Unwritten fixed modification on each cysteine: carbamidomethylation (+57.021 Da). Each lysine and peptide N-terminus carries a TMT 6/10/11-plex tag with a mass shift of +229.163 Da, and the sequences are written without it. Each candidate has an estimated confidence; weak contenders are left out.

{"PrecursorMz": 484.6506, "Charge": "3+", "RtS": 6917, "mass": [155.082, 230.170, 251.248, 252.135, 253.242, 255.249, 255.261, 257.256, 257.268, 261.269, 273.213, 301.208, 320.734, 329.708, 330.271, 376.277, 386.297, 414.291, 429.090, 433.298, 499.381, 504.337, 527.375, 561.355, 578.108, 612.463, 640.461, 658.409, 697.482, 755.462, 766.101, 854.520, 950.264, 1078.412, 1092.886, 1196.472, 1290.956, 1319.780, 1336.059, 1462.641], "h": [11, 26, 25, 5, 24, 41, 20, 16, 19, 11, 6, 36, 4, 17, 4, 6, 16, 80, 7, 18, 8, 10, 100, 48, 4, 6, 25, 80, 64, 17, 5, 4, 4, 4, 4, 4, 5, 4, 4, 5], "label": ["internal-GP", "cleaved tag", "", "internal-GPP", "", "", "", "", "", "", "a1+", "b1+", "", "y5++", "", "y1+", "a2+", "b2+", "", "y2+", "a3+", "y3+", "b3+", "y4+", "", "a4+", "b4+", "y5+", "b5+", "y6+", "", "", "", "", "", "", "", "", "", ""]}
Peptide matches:
  AILLGPPGAGK, near certain, 99%
PTMs: only the fixed ones; Calculated mass: 1450.9277 Da; Matched intensity: 73%; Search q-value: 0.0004; Protein: Adenylate kinase 2, mitochondrial (AK2, A0A3Q2DCP3); Residues: 20-30; Residues whose order the peaks leave open: none

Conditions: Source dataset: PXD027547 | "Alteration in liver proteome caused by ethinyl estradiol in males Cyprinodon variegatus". The sample under study is from Cyprinodon variegatus. Recorded for this sample: run type: fraction series; material: liver; sex: male; TMT mix: 5 ethinyl estradiol 100 ng/L pools and 5 solvent control (DMSO) pools; time: 7 days exposure. The protease used was trypsin. The peptides were measured on LTQ Orbitrap Elite.